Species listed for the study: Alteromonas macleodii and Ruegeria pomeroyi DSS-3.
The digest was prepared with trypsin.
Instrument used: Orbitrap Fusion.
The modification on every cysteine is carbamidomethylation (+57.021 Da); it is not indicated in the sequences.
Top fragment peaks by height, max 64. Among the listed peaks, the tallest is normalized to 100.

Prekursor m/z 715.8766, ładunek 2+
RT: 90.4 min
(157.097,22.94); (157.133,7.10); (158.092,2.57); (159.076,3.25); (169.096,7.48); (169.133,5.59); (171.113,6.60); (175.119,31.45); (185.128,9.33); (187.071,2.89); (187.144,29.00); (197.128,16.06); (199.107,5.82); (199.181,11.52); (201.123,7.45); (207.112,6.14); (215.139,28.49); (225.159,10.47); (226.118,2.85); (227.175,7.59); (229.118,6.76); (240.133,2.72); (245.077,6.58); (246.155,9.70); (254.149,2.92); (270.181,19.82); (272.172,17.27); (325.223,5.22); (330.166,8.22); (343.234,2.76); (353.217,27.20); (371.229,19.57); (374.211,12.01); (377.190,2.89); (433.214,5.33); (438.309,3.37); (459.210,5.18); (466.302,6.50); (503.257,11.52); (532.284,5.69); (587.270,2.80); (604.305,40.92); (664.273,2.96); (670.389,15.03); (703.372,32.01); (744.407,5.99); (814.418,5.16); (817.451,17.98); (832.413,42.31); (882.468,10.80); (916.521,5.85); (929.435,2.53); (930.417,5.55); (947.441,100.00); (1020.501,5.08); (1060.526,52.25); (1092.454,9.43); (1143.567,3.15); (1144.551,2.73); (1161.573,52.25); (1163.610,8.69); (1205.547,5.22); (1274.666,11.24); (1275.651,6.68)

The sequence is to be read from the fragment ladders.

The precursor is at m/z 715.8766, its charge is 2+, and its neutral mass is 1429.739 Da.

y ions: C-terminus first, starting mass water plus a proton (19.018):
y1 175.119: +156.101 = R
y2 246.155: +71.036 = A
y3 374.211: +128.056 = Q
y4 503.257: +129.046 = E
y5 604.305: +101.048 = T
y6 703.372: +99.067 = V
y7 832.413: +129.041 = E
y8 947.441: +115.028 = D
y9 1060.526: +113.085 = L/I
y10 1161.573: +101.047 = T
y11 1274.666: +113.093 = L/I
The last y ion falls 156.08 short of MH+, which corresponds to perhaps G + V (order unknown)

Series: b; read from: N-terminus; start: a proton (1.007):
b? 157.097: +156.090 = perhaps R, or G + V (order unknown)
b? 270.181: +113.084 = L/I
b? 371.229: +101.048 = T

Putting the steps together: [156.090 Da]LTLDEVTEQAR. This is not a full sequence. Each L may be isoleucine.

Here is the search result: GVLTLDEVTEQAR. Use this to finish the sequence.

The gap of 156.090 is GV, calculated 156.090.
Peptide mass: 1429.741 Da (calculated).

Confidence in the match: 99%
Peak assignments: 947.441 (y8), 1060.526 (y9), 1161.573 (y10), 832.413 (y7), 604.305 (y5), 703.372 (y6), 175.119 (y1), 187.144 (LT-CO internal), 215.139 (LT internal), 353.217 (b4-H2O), 157.097 (b2), 270.181 (b3), 371.229 (b4), 197.128 (LT-H2O internal), 374.211 (y3), 503.257 (y4), 1274.666 (y11), 246.155 (y2), 330.166 (TLD internal), 201.123 (VT internal), 229.118 (LD internal), 245.077 (DE internal), 466.302 (b5-H2O), 930.417 (y8-NH3), 459.210 (TLDE internal), 1143.567 (y10-H2O), 343.234 (a4), 1144.551 (y10-NH3), 158.092 (y1-NH3), 929.435 (y8-H2O)
Probable co-eluting peptide: ALSDQVTAIVGGSGR, charge 2, m/z 715.88; its peaks: 185.128 (b2), 433.214 (y5), 532.284 (y6), 817.451 (y9), 916.521 (y10)